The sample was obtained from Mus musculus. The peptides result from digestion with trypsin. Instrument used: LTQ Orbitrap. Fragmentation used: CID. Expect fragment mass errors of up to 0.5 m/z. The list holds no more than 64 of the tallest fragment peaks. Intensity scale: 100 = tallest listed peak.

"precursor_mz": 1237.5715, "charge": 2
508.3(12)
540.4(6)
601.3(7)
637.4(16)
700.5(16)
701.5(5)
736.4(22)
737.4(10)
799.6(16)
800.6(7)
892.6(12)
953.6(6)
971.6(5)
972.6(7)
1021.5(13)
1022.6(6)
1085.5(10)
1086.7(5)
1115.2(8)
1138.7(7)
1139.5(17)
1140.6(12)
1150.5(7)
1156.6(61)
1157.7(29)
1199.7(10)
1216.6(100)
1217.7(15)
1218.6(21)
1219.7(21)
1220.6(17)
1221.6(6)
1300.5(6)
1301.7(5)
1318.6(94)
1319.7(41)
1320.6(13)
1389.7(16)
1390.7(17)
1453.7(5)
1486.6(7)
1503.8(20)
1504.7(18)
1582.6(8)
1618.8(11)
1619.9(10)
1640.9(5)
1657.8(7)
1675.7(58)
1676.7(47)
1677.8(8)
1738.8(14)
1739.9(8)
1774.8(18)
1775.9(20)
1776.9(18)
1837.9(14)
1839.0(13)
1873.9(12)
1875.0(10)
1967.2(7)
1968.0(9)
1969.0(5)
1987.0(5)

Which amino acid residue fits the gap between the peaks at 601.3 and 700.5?
Observed difference: 99.2. Matching residue: valine (V). Residue mass: 99.1.

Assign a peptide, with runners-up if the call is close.
C[+57.0215]PVMLVVGDNAPAEEGVVEC[+57.0215]NSK
Match confidence: confident

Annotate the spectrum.
y4 508.3; b5 601.3; y5 637.4; b6 700.5; b6 isotope 701.5; y6 736.4; y6 isotope 737.4; b7 799.6; b7 isotope 800.6; y8 892.6; b9-H2O 953.6; b9 971.6; y9 1021.5; y9 isotope 1022.6; b10 1085.5; b10 isotope 1086.7; b11-H2O 1138.7; b11-NH3 1139.5; b11-NH3 isotope 1140.6; y10 1150.5; b11 1156.6; b11 isotope 1157.7; y12-H2O 1300.5; y12 1318.6; y12 isotope 1319.7; y13 1389.7; y13 isotope 1390.7; b14 1453.7; y14-NH3 1486.6; y14 1503.8; y14 isotope 1504.7; y15 1618.8; y15 isotope 1619.9; y16-H2O 1657.8; y16 1675.7; y16 isotope 1676.7; b17 1738.8; b17 isotope 1739.9; y17 1774.8; y17 isotope 1775.9; b18 1837.9; b18 isotope 1839.0; y18 1873.9; y18 isotope 1875.0; y19 1987.0

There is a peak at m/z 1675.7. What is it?
Peak at m/z 1675.7, assigned y16: the last 16 residues (GDNAPAEEGVVECNSK), charge 1+.

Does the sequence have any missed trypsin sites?
No, none.

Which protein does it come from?
Protein NDRG4 (Ndrg4, Q8BTG7), residues 227 to 249.